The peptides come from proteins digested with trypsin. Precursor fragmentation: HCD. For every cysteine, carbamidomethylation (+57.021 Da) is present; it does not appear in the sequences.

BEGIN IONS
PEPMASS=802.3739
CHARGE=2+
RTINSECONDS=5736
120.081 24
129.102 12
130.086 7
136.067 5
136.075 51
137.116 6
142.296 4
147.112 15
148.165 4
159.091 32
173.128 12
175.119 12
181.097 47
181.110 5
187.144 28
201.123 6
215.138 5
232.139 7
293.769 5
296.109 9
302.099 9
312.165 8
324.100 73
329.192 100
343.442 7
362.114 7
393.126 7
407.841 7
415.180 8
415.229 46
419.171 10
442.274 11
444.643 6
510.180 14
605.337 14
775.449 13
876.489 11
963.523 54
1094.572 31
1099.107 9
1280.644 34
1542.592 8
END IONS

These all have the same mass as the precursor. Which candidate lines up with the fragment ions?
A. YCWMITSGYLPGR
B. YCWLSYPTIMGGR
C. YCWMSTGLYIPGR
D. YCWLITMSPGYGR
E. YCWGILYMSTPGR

Option: C; peptide: YCWMSTGLYIPGR. Matched b and y ion counts: 10 for A, 6 for B, 12 for C, 6 for D and 7 for E.

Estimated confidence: very strong
Peak identities: 329.192 y3, 324.100 b2, 963.523 y9, 136.075 Y immonium, 1280.644 y11, 159.091 W immonium, 1094.572 y10, 605.337 y5, 510.180 b3, 775.449 y7, 175.119 y1, 442.274 y4, 876.489 y8, 296.109 a2, 312.165 y3-NH3, 232.139 y2